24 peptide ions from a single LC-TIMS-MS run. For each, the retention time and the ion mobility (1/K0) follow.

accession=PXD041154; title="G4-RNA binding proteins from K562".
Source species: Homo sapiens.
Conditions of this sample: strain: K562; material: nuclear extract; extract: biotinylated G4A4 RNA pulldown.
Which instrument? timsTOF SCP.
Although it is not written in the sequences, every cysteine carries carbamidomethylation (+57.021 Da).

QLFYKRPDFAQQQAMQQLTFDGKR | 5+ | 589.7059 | 26.4 min | 0.821
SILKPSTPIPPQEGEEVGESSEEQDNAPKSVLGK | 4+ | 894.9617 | 22.6 min | 0.978
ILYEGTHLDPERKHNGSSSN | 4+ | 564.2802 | 13.9 min | 0.778
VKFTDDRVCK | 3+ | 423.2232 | 11.6 min | 0.731
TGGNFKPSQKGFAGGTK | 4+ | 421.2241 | 11.4 min | 0.767
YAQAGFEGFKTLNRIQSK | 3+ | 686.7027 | 23.3 min | 0.927
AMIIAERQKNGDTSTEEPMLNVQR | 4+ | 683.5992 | 20.8 min | 0.896
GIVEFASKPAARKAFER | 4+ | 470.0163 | 17.7 min | 0.759
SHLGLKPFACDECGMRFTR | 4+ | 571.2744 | 22.3 min | 0.862
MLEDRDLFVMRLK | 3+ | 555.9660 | 29.1 min | 0.820
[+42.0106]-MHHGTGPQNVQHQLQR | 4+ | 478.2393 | 12.4 min | 0.774
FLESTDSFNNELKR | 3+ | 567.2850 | 22.8 min | 0.811
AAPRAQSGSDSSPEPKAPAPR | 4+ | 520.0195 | 9.0 min | 0.842
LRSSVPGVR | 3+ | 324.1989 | 11.6 min | 0.678
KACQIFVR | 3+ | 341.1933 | 14.5 min | 0.688
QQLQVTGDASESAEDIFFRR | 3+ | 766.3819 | 31.8 min | 0.968
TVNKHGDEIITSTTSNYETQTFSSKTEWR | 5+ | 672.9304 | 22.8 min | 0.913
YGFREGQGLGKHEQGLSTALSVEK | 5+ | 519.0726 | 20.7 min | 0.804
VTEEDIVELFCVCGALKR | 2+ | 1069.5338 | 41.7 min | 1.267
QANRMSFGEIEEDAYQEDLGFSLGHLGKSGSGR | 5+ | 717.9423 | 34.7 min | 0.912
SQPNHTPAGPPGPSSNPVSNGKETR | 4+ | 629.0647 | 11.7 min | 0.863
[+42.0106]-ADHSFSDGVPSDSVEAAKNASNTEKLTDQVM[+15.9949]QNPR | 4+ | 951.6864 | 24.2 min | 1.097
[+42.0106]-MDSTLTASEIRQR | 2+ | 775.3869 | 23.7 min | 1.061
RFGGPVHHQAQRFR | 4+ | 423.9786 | 8.7 min | 0.739